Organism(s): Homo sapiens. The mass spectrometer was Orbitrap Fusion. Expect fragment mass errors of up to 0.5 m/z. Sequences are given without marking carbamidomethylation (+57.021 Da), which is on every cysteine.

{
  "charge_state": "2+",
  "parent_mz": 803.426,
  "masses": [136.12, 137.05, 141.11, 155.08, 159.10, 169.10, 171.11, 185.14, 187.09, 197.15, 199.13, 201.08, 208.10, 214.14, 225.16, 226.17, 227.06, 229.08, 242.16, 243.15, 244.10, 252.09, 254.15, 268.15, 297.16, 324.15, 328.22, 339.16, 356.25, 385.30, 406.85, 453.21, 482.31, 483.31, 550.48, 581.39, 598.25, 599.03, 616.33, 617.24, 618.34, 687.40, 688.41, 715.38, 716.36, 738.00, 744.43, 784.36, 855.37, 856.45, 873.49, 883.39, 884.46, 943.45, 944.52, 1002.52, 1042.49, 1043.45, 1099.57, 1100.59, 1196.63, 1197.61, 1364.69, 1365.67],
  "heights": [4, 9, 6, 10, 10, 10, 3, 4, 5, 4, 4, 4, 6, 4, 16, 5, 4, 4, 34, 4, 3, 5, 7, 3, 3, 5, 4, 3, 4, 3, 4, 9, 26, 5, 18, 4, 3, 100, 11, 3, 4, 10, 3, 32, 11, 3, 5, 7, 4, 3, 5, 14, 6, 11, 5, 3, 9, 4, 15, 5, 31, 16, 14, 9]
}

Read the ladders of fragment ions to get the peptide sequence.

At charge 2+, a precursor m/z of 803.426 gives a neutral mass of 1604.837 Da.

y series, C-terminal residue first, counted from water plus a proton (19.018):
y(n) 155.08: +136.06 = an unassigned stretch
y(n) 254.15: +99.07 = V
y(n) 385.30: +131.15 = M
y(n) 482.31: +97.01 = P
y(n) 581.39: +99.08 = V
y(n) 744.43: +163.04 = Y
y(n) 873.49: +129.06 = E
y(n) 1002.52: +129.03 = E
y(n) 1099.57: +97.05 = P
y(n) 1196.63: +97.06 = P
y(n) 1364.69: +168.06 = a gap consistent with A + P
Beyond the last y ion, up to the whole peptide (MH+): 241.15 = a gap consistent with K/Q + L/I

b ladder (N-terminus first), start = proton (1.007):
b2 242.16: +241.15 = a gap consistent with K/Q + L/I
b3 339.16: +97.00 = P

b 339.16 plus y 1196.63 differs from the neutral mass plus two protons by 71.06 = A

That gives (241.15 Da)PAPPEEYVPMV(136.06 Da); these steps do not settle the rest.

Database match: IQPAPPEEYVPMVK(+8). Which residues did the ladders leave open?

IQ weighs 241.143, for the gap of 241.15.
K(+8) weighs 136.109, for the gap of 136.06.
Calculated mass 1604.836 Da; observed 1604.837 Da.

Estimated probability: 0.99
Peaks accounted for: 155.08 [y1]; 254.15 [y2]; 385.30 [y3]; 482.31 [y4]; 581.39 [y5]; 744.43 [y6]; 873.49 [y7]; 1002.52 [y8]; 1099.57 [y9]; 550.48 [y9++]; 1196.63 [y10]; 599.03 [y10++]; 1364.69 [y12]; 242.16 [b2]; 339.16 [b3]; 137.05 [y1-H2O]; 855.37 [y7-H2O]; 225.16 [b2-NH3]; 715.38 [b7-H2O]; 214.14 [a2]; 136.12 [immonium Y]; 483.31 [y4 iso1]; 1100.59 [y9 iso1]; 1197.61 [y10 iso1]; 1365.67 [y12 iso1]